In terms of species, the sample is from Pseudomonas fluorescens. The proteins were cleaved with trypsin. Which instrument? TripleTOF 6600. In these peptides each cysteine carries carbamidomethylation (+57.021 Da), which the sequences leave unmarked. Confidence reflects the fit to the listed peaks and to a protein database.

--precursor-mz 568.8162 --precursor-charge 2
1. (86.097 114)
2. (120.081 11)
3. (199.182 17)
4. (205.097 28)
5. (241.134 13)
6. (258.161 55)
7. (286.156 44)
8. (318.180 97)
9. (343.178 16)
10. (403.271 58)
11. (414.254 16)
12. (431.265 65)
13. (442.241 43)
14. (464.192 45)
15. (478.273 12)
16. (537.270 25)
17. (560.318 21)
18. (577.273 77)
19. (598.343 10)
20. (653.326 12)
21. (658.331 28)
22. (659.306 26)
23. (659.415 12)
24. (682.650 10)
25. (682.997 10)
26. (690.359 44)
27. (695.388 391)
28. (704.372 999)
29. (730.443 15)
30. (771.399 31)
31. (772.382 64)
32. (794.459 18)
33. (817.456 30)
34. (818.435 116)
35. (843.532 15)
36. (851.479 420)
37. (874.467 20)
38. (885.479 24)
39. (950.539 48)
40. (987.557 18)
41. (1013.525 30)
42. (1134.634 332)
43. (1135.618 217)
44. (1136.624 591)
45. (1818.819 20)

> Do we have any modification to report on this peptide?
No modification to report.

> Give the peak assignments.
[(598.343, "y4"), (695.388, "y5"), (794.459, "y6"), (851.479, "y7"), (950.539, "y8"), (286.156, "b2"), (343.178, "b3"), (442.241, "b4"), (258.161, "a2"), (414.254, "a4"), (1136.624, "precursor"), (86.097, "L/I immonium"), (120.081, "F immonium")]

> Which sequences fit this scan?
WVGVPFYLR - 99%

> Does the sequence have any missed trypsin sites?
Missed cleavages: none.

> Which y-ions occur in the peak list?
y4, y5, y6, y7 and y8.